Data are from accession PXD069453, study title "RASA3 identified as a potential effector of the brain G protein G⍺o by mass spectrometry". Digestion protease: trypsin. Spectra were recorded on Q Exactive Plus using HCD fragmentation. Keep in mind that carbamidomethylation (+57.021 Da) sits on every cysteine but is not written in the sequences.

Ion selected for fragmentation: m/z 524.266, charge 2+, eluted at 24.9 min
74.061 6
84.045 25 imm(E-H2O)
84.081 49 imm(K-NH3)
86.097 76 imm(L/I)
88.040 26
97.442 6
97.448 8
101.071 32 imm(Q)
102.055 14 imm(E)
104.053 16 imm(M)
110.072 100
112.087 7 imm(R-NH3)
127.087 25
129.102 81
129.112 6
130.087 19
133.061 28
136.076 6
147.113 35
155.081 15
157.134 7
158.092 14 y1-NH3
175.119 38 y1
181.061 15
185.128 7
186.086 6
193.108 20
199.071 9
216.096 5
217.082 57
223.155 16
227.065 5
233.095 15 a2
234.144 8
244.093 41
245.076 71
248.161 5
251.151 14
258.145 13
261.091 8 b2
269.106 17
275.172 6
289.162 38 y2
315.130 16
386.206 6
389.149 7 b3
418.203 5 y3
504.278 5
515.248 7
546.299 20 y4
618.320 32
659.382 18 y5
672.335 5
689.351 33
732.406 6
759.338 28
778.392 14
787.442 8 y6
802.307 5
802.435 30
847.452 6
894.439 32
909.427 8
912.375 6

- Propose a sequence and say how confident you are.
  MEQIKENR 99%

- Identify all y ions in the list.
  y1, y2, y3, y4, y5 and y6.

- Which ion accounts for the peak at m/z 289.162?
  The peak at m/z 289.162 is the ion y2, which here means the last 2 residues (NR), charge 1+.

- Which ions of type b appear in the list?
  b2 and b3.

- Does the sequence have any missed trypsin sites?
  1; cleavage was missed after K5.